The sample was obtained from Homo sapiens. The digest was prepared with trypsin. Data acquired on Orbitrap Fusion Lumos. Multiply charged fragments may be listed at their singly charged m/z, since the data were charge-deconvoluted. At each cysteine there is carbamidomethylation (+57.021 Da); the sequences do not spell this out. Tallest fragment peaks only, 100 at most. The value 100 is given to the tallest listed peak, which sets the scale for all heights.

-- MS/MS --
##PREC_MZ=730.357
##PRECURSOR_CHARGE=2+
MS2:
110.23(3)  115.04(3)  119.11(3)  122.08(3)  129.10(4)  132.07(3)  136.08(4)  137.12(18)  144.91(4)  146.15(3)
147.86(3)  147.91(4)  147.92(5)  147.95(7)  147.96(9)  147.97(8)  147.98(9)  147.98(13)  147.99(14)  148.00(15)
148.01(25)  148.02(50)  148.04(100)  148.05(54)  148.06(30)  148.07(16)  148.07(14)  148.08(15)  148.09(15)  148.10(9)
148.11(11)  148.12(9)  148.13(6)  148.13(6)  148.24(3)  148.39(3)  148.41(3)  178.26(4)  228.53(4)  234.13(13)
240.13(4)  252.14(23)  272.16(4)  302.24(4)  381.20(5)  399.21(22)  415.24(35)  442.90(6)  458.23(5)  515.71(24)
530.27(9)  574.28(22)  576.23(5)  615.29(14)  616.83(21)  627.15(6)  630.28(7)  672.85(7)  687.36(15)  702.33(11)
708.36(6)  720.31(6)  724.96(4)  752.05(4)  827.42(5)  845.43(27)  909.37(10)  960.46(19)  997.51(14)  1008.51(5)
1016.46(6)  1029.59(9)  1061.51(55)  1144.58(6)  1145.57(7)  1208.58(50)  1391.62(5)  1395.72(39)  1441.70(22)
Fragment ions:
m/z 137.12: y1-H2O
m/z 234.13: b2-H2O
m/z 252.14: b2
m/z 272.16: int(SAI)
m/z 381.20: b3-H2O
m/z 399.21: b3
m/z 574.28: y5
m/z 615.29: b5
m/z 672.85: y12 2+
m/z 687.36: y6
m/z 827.42: y8-H2O
m/z 845.43: y8
m/z 960.46: y9
m/z 997.51: y10-CH4SO
m/z 1061.51: y10
m/z 1144.58: y11-CH4SO
m/z 1208.58: y11
Proposed sequence: DK[+8.0142]FTDSAIAM[+15.9949]NSK[+8.0142]
Conf.: 0.99
Modified residues: a heavy SILAC label on K2, oxidation on M10 and a heavy SILAC label on K13
Calculated monoisotopic mass: 1458.6995 Da
Source protein: Ataxin-2-like protein (ATXN2L, Q8WWM7)
Order not shown by the fragments: S6-A7, A9-K13